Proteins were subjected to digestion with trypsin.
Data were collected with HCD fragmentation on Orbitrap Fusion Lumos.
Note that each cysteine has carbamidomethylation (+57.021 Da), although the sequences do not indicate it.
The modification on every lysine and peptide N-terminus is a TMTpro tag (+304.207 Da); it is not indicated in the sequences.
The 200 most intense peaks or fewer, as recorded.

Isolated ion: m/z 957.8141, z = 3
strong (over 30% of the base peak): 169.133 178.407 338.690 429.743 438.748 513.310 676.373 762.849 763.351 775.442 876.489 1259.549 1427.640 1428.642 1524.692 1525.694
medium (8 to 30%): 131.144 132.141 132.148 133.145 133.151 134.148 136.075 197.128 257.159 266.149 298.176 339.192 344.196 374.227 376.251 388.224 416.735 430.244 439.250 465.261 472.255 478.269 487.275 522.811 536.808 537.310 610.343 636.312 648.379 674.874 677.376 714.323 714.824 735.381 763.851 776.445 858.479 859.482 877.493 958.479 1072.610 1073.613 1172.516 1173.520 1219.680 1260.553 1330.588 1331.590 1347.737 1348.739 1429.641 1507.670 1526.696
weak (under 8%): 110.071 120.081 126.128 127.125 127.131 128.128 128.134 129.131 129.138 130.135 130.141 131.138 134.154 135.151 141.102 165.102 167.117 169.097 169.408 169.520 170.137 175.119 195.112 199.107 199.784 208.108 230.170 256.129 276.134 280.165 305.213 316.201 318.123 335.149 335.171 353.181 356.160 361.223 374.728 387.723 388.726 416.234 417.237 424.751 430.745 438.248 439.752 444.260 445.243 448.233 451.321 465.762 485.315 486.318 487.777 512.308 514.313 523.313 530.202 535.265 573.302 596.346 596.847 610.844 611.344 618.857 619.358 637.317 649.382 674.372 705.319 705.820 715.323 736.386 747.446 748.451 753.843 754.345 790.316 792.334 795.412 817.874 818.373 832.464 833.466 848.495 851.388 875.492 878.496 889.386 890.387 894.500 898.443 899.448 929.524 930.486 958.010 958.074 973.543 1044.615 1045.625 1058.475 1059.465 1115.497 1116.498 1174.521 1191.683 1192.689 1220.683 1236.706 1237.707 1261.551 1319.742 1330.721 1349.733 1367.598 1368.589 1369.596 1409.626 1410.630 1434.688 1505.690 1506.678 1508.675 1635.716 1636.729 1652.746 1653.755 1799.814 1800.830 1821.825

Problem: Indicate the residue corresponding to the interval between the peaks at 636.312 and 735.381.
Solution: Delta = 99.069; match: valine (V) (residue mass 99.068).

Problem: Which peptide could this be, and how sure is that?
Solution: AHYVTPVFQPPASGGCYVTSLCR [99%]

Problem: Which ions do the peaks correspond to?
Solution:
imm. H: 110.071
imm. F: 120.081
reporter: 126.128
reporter: 127.125
reporter: 127.131
reporter: 128.128
reporter: 128.134
reporter: 129.131
reporter: 129.138
reporter: 130.135
reporter: 130.141
reporter: 131.138
reporter: 131.144
reporter: 132.141
reporter: 132.148
reporter: 133.145
reporter: 133.151
reporter: 134.148
reporter: 134.154
reporter: 135.151
imm. Y: 136.075
int. PA-CO: 141.102
int. PP-CO: 167.117
int. PA: 169.097
int. PV-CO: 169.133
int. PV-CO+i: 170.137
y1: 175.119
int. PP: 195.112
int. PV: 197.128
int. TP: 199.107
int. PAS: 256.129
b2(2+): 257.159
int. PPA: 266.149
int. FQ: 276.134
int. VTP-H2O: 280.165
int. VTP: 298.176
tag ion: 305.213
y2-NH3: 318.123
y2: 335.149
b3(2+): 338.690
b3(2+)+i: 339.192
int. PVF: 344.196
int. PPAS: 353.181
b1: 376.251
b4(2+): 388.224
b4(2+)+i: 388.726
b5-H2O(2+): 429.743
b5-H2O(2+)+i: 430.244
b5-H2O(2+)+2i: 430.745
b5(2+): 438.748
b5(2+)+i: 439.250
b5(2+)+2i: 439.752
int. TPVF: 445.243
y3: 448.233
int. PVFQ: 472.255
b6-H2O(2+): 478.269
a2: 485.315
a2+i: 486.318
b6(2+): 487.275
b6(2+)+i: 487.777
b2: 513.310
b2+i: 514.313
int. PASGGC: 530.202
y4: 535.265
b7(2+): 536.808
b7(2+)+i: 537.310
b8(2+): 610.343
b8(2+)+i: 610.844
b8(2+)+2i: 611.344
y5: 636.312
y5+i: 637.317
a3: 648.379
a3+i: 649.382
b9(2+): 674.372
b9(2+)+i: 674.874
b3: 676.373
b3+i: 677.376
y13-H2O(2+): 705.319
y13-H2O(2+)+i: 705.820
y13(2+): 714.323
y13(2+)+i: 714.824
y13(2+)+2i: 715.323
y6: 735.381
y6+i: 736.386
a4: 747.446
a4+i: 748.451
y14-H2O(2+): 753.843
y14-H2O(2+)+i: 754.345
y14(2+): 762.849
y14(2+)+i: 763.351
y14(2+)+2i: 763.851
b4: 775.442
b4+i: 776.445
y15-H2O(2+): 817.874
y15-NH3(2+): 818.373
a5: 848.495
b5-H2O: 858.479
b5-H2O+i: 859.482
b5: 876.489
b5+i: 877.493
b5+2i: 878.496
y7: 898.443
y7+i: 899.448
b6: 973.543
a7: 1044.615
a7+i: 1045.625
y8: 1058.475
b7: 1072.610
b7+i: 1073.613
y9: 1115.497
y9+i: 1116.498
y10: 1172.516
y10+i: 1173.520
y10+2i: 1174.521
a8: 1191.683
a8+i: 1192.689
b8: 1219.680
b8+i: 1220.683
y11: 1259.549
y11+i: 1260.553
y11+2i: 1261.551
a9: 1319.742
y12: 1330.588
b9-NH3: 1330.721
y12+i: 1331.590
b9: 1347.737
b9+i: 1348.739
b9+2i: 1349.733
y13-H2O: 1409.626
y13-H2O+i: 1410.630
y13: 1427.640
y13+i: 1428.642
y13+2i: 1429.641
y14-H2O: 1506.678
y14-NH3: 1507.670
y14-NH3+i: 1508.675
y14: 1524.692
y14+i: 1525.694
y14+2i: 1526.696
y15-NH3: 1635.716
y15-NH3+i: 1636.729
y15: 1652.746
y15+i: 1653.755
y16: 1799.814
y16+i: 1800.830

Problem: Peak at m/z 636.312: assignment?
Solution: At m/z 636.312 the ion is y5, which denotes the last 5 residues (TSLCR), charge 1+.

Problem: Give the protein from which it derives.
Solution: Arylsulfatase F (ARSF, P54793), residues 470 to 492.

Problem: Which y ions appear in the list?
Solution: y1, y2, y3, y4, y5, y6, y7, y8, y9, y10, y11, y12, y13, y14, y15 and y16.

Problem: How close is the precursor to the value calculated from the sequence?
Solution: The calculated m/z is 957.8129, so the error is +1.3 ppm.